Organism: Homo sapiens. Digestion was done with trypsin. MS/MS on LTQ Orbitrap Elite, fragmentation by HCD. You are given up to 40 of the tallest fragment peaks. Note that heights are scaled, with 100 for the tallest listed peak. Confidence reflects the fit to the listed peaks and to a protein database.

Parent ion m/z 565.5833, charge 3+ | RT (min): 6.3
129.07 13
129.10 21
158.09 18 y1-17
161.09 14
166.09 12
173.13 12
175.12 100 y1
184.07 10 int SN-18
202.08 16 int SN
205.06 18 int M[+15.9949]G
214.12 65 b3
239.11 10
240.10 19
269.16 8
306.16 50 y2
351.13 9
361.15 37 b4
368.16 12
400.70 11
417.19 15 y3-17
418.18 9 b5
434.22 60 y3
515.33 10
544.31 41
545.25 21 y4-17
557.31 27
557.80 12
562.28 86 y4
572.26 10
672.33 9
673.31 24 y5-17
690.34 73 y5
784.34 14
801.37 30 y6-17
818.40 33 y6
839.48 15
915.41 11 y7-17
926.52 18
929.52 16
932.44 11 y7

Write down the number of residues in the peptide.
Peptide length = 16 residues.

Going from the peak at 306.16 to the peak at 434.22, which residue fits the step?
Taking the difference yields 128.06, in agreement with glutamine (Q), residue mass 128.06.

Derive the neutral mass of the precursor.
1693.728 Da, which is the difference m/z − 1.00728 multiplied by 3.

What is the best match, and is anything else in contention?
GGVM[+15.9949]GGSNSNQQQQMR - 0.99

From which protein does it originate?
Transcriptional coactivator YAP1 (YAP1, P46937), residues 292 to 307.

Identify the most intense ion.
The annotation at m/z 175.12 is y1, which stands for the last residue (R), charge 1+.

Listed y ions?
y1, y2, y3, y4, y5, y6 and y7.